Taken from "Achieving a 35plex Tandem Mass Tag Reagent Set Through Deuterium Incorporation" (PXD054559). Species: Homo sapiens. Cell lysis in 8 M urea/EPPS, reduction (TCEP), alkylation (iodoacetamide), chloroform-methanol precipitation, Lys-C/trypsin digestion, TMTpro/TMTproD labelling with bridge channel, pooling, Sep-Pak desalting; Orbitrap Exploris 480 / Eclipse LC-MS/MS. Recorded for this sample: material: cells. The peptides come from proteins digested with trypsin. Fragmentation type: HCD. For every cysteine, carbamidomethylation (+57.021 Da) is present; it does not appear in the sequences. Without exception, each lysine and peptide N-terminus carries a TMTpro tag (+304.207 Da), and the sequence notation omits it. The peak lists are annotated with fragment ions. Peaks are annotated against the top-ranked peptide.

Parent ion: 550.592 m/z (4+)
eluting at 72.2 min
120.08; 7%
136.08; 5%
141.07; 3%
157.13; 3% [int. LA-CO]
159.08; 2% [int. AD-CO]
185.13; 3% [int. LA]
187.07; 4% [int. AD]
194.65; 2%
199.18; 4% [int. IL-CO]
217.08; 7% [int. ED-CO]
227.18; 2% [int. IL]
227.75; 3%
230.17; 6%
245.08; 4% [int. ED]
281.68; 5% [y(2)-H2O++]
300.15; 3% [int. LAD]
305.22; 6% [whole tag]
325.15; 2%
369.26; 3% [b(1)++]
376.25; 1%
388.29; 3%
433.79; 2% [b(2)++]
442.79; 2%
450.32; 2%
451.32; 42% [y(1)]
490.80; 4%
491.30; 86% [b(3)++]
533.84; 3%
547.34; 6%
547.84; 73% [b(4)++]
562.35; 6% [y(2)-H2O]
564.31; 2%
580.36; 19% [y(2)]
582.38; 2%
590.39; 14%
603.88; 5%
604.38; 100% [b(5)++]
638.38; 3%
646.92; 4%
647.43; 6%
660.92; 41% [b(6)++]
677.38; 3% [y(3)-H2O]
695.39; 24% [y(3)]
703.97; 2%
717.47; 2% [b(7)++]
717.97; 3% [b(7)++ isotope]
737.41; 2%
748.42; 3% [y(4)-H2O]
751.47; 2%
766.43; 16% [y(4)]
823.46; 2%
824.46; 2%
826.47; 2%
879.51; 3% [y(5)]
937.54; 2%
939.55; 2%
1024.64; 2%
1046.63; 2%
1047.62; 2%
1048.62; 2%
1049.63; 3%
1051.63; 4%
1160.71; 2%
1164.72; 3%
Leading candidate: KEDILLLADEK, confident
PTMs: only the fixed ones
Cleavages seen: 10 of 10
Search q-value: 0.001
Species: Homo sapiens
Measured neutral mass: 2198.339 Da
Order taken from the database: none